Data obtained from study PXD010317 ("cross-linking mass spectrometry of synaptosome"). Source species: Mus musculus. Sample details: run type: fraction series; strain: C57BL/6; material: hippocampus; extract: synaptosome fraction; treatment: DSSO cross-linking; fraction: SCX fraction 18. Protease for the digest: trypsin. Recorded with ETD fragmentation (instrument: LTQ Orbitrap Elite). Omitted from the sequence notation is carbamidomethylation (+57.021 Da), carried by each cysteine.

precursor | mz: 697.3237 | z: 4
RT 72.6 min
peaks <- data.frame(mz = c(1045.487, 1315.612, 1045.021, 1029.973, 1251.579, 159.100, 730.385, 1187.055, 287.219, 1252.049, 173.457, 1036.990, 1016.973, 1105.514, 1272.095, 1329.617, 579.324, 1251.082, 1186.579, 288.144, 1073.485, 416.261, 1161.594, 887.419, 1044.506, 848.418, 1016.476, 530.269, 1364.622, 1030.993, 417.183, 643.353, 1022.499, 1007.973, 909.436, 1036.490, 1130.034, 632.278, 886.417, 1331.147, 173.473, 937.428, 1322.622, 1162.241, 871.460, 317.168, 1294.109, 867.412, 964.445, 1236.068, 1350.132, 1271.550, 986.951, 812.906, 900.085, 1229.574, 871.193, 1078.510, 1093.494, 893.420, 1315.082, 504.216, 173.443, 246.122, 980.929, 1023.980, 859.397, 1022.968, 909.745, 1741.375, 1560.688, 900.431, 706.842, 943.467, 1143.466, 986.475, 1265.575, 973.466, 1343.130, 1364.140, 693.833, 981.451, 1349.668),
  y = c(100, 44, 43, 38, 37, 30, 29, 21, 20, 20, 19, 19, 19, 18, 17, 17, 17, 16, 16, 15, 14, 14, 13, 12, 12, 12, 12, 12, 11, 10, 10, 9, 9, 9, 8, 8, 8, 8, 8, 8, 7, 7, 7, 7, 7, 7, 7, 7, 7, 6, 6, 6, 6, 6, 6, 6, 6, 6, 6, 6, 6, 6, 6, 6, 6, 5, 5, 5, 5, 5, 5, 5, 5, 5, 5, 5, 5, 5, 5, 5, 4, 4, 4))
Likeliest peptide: EGYHQLNAGIEGCCSGIQEPPRASR
Assignment confidence: 90%
Modifications: only the fixed ones | Precursor error: -0.1 ppm | Explained intensity: 8% | Bonds covered: 6 of 24 | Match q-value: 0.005 | Organism: Mus musculus | Measured neutral mass: 2785.266 Da
Peak labels: 159.100 is z1, 317.168 is z3, 1078.510 is z20(2+), 504.216 is c4, 632.278 is c5, 859.397 is c7, 1229.574 is c11, 1236.068 is c22(2+), 1315.082 is c24(2+)